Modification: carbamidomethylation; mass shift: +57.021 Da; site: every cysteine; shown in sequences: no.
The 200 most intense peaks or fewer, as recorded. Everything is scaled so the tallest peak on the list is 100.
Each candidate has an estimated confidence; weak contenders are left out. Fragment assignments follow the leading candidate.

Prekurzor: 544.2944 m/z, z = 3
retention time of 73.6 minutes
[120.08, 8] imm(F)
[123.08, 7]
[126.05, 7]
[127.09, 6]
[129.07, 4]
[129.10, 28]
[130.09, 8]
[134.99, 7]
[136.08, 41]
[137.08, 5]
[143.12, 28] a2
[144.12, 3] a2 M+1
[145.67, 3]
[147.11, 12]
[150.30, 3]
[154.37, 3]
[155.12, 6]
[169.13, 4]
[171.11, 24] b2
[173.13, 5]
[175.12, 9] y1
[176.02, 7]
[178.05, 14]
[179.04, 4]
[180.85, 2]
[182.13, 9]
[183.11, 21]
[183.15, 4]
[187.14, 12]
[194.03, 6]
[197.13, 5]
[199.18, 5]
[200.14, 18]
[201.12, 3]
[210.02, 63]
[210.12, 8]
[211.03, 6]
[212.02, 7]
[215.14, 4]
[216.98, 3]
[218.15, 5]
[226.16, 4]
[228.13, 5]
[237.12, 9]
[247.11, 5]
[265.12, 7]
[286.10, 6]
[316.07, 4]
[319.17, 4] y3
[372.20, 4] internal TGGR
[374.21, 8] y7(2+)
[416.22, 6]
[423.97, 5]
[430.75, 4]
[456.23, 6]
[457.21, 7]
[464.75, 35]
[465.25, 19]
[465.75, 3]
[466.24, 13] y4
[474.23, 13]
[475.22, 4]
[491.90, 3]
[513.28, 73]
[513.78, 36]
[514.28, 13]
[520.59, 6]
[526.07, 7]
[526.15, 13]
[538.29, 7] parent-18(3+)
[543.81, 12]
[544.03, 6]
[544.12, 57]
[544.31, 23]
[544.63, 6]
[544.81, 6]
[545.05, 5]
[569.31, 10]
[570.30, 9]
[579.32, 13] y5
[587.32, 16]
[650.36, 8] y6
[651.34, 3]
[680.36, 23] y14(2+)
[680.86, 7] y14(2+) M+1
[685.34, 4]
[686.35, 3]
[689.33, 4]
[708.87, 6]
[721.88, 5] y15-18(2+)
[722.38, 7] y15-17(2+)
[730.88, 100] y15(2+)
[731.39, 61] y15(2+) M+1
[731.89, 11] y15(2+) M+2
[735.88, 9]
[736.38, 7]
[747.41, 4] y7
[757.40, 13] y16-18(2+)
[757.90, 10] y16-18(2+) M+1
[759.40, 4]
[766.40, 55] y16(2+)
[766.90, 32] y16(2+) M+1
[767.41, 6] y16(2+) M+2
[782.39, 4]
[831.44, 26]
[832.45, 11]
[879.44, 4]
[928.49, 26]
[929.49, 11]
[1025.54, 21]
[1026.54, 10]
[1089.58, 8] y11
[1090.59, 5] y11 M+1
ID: VATGGRPGTSPALFSGR, 0.99
Mods: none; Chemical formula: C70H115N23O22; Calculated monoisotopic mass: 1629.8587 Da; Matched intensity: 33%; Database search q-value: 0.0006; Protein: Mitochondrial disaggregase (CLPB, Q9H078); Protein positions: 50-66; Measured neutral mass: 1629.861 Da; Residues whose order the peaks leave open: G4-R6, P7-S10, S15-G16

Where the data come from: The study's record names Homo sapiens and Mus musculus. The proteins were cleaved with trypsin. The instrument was Q Exactive.